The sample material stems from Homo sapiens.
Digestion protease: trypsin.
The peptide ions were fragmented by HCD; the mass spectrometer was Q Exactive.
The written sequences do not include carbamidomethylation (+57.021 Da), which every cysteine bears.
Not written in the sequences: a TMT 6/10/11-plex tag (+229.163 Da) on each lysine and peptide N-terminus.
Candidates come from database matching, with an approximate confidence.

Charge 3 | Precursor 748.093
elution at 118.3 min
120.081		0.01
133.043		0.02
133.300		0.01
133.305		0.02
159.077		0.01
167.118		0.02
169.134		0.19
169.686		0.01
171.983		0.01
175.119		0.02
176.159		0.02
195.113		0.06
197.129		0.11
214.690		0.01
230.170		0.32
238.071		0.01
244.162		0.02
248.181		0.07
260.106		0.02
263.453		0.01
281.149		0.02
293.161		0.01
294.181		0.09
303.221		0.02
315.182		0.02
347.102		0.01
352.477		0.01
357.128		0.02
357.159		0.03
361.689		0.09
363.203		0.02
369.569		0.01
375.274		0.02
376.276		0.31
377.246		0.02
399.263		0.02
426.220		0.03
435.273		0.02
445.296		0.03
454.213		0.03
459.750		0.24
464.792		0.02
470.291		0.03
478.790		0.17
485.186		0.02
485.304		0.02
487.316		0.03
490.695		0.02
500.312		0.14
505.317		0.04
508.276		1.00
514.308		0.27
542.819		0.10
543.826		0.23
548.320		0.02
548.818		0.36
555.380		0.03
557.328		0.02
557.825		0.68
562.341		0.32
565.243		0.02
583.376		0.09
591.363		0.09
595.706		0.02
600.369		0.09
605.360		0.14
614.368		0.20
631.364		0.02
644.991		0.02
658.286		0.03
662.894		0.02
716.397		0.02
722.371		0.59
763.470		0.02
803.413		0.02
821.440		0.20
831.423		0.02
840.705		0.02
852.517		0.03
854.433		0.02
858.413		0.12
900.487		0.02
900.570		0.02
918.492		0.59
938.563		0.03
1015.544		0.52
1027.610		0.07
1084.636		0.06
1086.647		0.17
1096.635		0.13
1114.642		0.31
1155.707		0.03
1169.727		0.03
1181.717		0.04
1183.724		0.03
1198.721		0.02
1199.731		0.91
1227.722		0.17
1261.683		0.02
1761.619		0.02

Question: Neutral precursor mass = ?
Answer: The m/z less the proton mass (1.00728), all multiplied by 3, is 2241.257 Da.

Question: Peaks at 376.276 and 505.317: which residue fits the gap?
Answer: That is a gap of 129.041, so it matches glutamate (E) (residue mass 129.043).

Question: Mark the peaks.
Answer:
mz,ion
376.28,y(1)
505.32,y(2)
562.34,y(3)
722.37,y(4)
361.69,y(4)^2+
821.44,y(5)
918.49,y(6)
459.75,y(6)^2+
1015.54,y(7)
508.28,y(7)^2+
487.32,b(2)
244.16,b(2)^2+
435.27,b(6)^2+
478.79,b(7)^2+
1027.61,b(8)
514.31,b(8)^2+
1114.64,b(9)
557.83,b(9)^2+
1227.72,b(10)
614.37,b(10)^2+
662.89,b(11)^2+
900.49,y(6)-H2O
470.29,b(2)-NH3
583.38,b(3)-NH3
852.52,b(6)-NH3
938.56,b(7)-H2O
1096.64,b(9)-H2O
548.82,b(9)-H2O^2+
605.36,b(10)-H2O^2+
303.22,a(1)
1086.65,a(9)
1199.73,a(10)
159.08,internal AS
167.12,internal PP-CO
169.13,internal PV-CO
195.11,internal PP
197.13,internal PV
260.11,internal VC
294.18,internal PPV
347.10,internal CGE
357.16,internal PVC
454.21,internal PPVC
133.04,immonium C(cam)
230.17,intact tag

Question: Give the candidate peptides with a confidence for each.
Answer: TRLPTASASLPPVCGEK
Certainty: 99%

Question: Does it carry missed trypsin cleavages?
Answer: Cleavage did not occur after R2; the total is 1.

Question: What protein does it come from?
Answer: Mucin-5AC (MUC5AC, P98088), residues 1370 to 1386.

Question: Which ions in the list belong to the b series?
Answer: b2, b6, b7, b8, b9, b10 and b11.

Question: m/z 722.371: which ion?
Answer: What appears at m/z 722.371 is y(4), namely the last 4 residues (CGEK), charge 1+.